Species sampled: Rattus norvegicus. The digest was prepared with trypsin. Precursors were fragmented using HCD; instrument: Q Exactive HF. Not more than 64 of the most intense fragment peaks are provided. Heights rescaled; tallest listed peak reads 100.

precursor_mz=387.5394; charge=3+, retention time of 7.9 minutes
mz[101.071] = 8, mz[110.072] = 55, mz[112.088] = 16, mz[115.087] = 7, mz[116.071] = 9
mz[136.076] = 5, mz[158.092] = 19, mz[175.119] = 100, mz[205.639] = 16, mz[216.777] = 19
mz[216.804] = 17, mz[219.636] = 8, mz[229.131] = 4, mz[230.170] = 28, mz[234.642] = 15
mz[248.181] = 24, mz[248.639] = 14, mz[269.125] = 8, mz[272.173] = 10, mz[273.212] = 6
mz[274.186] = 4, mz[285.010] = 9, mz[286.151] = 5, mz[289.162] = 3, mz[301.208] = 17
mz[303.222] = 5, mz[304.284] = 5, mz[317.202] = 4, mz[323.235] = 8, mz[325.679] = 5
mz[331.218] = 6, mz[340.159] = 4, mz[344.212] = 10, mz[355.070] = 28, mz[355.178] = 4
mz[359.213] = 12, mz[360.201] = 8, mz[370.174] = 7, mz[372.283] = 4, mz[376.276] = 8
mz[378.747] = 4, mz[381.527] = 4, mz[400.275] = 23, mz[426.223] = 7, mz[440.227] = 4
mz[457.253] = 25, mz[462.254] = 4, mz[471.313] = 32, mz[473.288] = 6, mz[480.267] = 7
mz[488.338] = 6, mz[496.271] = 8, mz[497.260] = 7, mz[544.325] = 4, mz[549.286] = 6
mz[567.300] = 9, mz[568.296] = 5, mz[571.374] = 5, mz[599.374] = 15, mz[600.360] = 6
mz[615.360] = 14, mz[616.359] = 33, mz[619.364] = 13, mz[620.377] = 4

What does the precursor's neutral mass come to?
1159.596 Da, i.e. (m/z − 1.00728) × 3.

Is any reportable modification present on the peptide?
Yes. Present: a TMT 6/10/11-plex tag on the N-terminus.

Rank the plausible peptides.
(tmt)-SYSPAHNR [0.99]

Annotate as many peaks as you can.
175.119 y1, 110.072 imm. H, 230.170 whole tag, 158.092 y1-NH3, 112.088 imm. R-NH3, 567.300 b3, 480.267 b2, 426.223 y3, 497.260 y4, 549.286 b3-H2O, 136.076 imm. Y, 317.202 b1, 462.254 b2-H2O, 289.162 y2